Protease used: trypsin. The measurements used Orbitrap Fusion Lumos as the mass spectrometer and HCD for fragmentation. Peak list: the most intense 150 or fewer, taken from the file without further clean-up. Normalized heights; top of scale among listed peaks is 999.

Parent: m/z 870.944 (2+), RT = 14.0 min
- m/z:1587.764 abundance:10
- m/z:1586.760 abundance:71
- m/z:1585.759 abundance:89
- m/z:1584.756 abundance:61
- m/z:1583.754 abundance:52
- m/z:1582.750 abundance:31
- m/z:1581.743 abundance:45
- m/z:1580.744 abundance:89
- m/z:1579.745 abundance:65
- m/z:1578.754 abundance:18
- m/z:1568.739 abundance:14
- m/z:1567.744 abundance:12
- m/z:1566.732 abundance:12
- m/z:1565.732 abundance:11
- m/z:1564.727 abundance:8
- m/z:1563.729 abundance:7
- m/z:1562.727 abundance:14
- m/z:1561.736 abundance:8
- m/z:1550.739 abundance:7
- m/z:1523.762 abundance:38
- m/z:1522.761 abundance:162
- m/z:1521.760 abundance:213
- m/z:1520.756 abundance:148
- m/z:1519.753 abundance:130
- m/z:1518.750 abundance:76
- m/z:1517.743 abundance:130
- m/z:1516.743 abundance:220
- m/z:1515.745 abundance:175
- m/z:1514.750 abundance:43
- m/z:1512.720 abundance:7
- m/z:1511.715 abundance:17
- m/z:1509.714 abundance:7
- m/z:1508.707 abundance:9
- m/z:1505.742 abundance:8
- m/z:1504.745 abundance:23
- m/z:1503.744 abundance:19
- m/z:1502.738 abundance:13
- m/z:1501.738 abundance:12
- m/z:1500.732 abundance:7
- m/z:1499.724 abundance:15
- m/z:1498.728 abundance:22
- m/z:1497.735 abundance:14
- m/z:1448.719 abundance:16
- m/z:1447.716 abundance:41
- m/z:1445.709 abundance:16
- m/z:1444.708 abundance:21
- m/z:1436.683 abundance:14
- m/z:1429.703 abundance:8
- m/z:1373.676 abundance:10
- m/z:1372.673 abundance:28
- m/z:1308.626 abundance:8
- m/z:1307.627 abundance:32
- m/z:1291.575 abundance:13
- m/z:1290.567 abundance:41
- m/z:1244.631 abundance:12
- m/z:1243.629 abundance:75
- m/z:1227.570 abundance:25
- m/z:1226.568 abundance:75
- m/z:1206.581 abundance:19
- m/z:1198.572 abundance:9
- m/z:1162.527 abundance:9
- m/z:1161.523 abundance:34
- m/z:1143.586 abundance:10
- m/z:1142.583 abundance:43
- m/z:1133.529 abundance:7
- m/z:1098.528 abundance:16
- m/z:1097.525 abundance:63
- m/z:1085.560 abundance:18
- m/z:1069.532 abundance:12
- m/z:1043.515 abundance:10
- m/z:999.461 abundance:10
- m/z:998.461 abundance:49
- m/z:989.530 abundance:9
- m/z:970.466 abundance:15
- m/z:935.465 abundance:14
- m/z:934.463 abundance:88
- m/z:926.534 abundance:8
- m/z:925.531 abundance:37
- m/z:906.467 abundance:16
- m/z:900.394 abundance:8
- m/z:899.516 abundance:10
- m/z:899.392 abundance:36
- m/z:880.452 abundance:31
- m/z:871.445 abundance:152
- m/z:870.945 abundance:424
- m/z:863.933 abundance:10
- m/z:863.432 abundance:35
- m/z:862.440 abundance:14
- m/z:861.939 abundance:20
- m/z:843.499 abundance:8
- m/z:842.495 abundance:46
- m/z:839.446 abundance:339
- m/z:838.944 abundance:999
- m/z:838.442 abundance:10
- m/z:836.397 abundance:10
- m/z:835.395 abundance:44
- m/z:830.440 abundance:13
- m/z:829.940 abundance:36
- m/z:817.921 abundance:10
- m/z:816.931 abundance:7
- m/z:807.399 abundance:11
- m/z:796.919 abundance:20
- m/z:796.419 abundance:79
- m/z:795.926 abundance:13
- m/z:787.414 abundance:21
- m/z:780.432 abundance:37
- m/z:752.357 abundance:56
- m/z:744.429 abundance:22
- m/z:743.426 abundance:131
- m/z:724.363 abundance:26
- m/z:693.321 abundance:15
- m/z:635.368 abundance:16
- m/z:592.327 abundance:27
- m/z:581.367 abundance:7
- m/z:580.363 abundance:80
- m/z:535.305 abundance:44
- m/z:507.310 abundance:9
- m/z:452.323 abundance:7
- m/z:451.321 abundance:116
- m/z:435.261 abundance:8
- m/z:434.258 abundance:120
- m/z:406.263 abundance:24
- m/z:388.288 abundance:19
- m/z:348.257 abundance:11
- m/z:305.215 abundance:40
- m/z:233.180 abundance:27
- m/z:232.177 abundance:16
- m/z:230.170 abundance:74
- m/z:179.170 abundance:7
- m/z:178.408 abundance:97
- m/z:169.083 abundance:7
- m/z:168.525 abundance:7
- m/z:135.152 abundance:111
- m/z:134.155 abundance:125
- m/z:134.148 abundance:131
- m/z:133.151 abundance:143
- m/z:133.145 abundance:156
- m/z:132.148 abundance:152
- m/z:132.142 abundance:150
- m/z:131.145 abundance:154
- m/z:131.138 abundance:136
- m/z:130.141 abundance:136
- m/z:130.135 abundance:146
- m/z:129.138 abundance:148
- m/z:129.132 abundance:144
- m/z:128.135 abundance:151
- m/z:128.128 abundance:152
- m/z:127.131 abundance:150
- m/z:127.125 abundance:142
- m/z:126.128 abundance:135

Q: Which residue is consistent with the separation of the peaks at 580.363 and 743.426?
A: The observed gap, 163.063, agrees with the residue mass of tyrosine (Y), 163.063.

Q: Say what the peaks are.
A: y1 +K[TMTpro] 451.321; y2 +E 580.363; y3 +Y 743.426; y4 +V 842.495; y5 +M[Oxidation] 989.530; y7 +GC[Carbamidomethyl] 1206.581; y8 +T 1307.627; b1 +[TMTpro]-E 434.258; b2 +T 535.305; b3 +G 592.327; b4 +C[Carbamidomethyl] 752.357; b5 +M[Oxidation] 899.392; b6 +V 998.461; b7 +Y 1161.523; b8 +E 1290.567; y5-CH4SO 925.531; y6-CH4SO 1085.560; y7-CH4SO 1142.583; y8-CH4SO 1243.629; b5-CH4SO 835.395; b6-CH4SO 934.463; b7-CH4SO 1097.525; b8-CH4SO 1226.568; a1 406.263; a2 507.310; a4 724.363; a6 970.466; a7 1133.529; prec-CH4SO 2+ 838.944; prec-H2O 2+ 861.939; prec 2+ 870.945; cleaved tag 305.215; reporter 126.128; reporter 127.125; reporter 127.131; reporter 128.128; reporter 128.135; reporter 129.132; reporter 129.138; reporter 130.135; reporter 130.141; reporter 131.138; reporter 131.145; reporter 132.142; reporter 132.148; reporter 133.145; reporter 133.151; reporter 134.148; reporter 134.155; reporter 135.152; b1 M+1 435.261; y1 M+1 452.323; y2 M+1 581.367; y3 M+1 744.429; b5-CH4SO M+1 836.397; prec-CH4SO 2+ M+1 839.446; y4 M+1 843.499; prec-H2O 2+ M+1 862.440; prec 2+ M+1 871.445; b5 M+1 900.394; y5-CH4SO M+1 926.534; b6-CH4SO M+1 935.465; b6 M+1 999.461; b7-CH4SO M+1 1098.528; y7-CH4SO M+1 1143.586; b7 M+1 1162.527; b8-CH4SO M+1 1227.570; y8-CH4SO M+1 1244.631; b8 M+1 1291.575; y8 M+1 1308.626

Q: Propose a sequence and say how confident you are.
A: {"[TMTpro]-ETGC[Carbamidomethyl]M[Oxidation]VYEK[TMTpro]": 0.99}